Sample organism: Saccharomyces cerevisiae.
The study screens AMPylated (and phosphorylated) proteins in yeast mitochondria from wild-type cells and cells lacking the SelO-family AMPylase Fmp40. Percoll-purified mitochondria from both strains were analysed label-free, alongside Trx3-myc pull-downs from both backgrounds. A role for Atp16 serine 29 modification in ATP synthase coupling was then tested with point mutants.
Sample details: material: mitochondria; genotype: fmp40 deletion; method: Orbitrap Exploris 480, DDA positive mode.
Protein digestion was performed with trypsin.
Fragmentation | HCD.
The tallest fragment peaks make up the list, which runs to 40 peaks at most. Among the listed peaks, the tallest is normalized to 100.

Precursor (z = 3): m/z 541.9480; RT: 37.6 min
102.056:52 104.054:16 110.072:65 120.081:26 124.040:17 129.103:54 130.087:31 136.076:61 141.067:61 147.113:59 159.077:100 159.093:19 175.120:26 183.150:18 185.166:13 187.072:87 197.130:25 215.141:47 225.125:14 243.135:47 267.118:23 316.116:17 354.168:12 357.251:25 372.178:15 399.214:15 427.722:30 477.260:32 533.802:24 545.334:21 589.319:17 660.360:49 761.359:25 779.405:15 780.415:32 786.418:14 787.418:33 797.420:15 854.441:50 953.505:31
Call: GEELEIVGHN[Deamidated]STPLK
Confidence: 99%
Modifications: deamidation on N10
Formula: C70H114N18O26
Calculated monoisotopic mass: 1622.8152 Da
Precursor error: +4.3 ppm
Share of listed intensity explained: 69%
Source protein: Elongation factor Tu, mitochondrial (TUF1, P02992)
Location: 278-292
Taxon: Saccharomyces cerevisiae
Order not fixed by the main ion series: G1-E2, L4-E5, S11-T12, P13-L14
Interpreted peaks:
102.056 52 imm(E)
104.054 16 ?
110.072 65 imm(H)
120.081 26 ?
124.040 17 ?
129.103 54 y1-H2O
130.087 31 y1-NH3
136.076 61 ?
141.067 61 ?
147.113 59 y1
159.077 100 a2
159.093 19 ?
175.120 26 ?
183.150 18 ?
185.166 13 ?
187.072 87 b2
197.130 25 ?
215.141 47 EL-CO internal
225.125 14 EL-H2O internal
243.135 47 EL internal
267.118 23 ?
316.116 17 b3
354.168 12 EEL-H2O internal
357.251 25 y3
372.178 15 EEL internal
399.214 15 y7(2+)
427.722 30 y8(2+)
477.260 32 y9(2+)
533.802 24 y10(2+)
545.334 21 y5
589.319 17 y11-H2O(2+)
660.360 49 y6
761.359 25 ?
779.405 15 y7-H2O
780.415 32 ?
786.418 14 ?
787.418 33 ?
797.420 15 y7
854.441 50 y8
953.505 31 y9